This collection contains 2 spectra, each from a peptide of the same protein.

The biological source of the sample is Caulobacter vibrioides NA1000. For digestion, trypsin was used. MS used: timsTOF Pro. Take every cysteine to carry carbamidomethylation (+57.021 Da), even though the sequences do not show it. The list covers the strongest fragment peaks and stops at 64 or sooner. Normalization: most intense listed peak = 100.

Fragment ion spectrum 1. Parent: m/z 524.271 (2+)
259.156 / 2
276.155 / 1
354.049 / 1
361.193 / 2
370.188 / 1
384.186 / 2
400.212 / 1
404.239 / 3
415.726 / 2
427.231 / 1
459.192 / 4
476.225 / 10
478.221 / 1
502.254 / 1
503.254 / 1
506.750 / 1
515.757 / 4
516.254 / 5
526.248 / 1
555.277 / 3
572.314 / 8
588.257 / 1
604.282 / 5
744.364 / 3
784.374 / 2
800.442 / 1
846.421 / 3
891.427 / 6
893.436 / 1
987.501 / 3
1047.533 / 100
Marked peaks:
p	1047.533
b4	476.225
y5	572.314
y8	891.427
b5	604.282
p-NH3++ isotope	516.254
p-NH3++	515.757
b4-NH3	459.192
y7	744.364
b7-H2O	784.374
b3	361.193
y4-NH3	427.231
Possible sequences:
- RFGDQPTAR [99%]

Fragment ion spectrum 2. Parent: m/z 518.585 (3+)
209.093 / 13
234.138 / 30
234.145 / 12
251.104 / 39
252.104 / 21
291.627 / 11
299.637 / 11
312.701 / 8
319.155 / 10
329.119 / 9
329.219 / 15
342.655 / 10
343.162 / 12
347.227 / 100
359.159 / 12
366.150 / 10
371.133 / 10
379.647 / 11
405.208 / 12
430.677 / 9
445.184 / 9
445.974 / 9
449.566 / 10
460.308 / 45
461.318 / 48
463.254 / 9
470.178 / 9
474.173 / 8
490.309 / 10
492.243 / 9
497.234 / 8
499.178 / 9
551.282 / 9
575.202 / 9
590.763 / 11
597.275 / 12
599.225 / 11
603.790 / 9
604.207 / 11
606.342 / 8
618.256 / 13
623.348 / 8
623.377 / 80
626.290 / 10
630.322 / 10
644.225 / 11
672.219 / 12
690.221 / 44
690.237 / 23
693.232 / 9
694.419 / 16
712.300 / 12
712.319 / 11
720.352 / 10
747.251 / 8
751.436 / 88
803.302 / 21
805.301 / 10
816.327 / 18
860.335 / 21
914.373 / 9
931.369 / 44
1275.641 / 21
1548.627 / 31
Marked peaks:
y3	347.227
y7	751.436
y5	623.377
y4	460.308
b9	931.369
a2	251.104
b6	690.237
b8	860.335
y12	1275.641
b7	803.302
y6	694.419
y3-H2O	329.219
y2	234.145
b6-H2O	672.219
b8++	430.677
y5-NH3	606.342
Possible sequences:
- DYGHGCLGAYIISK [99%]

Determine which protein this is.
Phosphoenolpyruvate carboxylase (ppc, Q9A871).

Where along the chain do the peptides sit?
DYGHGCLGAYIISK (486-499), RFGDQPTAR (652-660).

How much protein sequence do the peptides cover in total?
23 of the 909 residues, or 3%.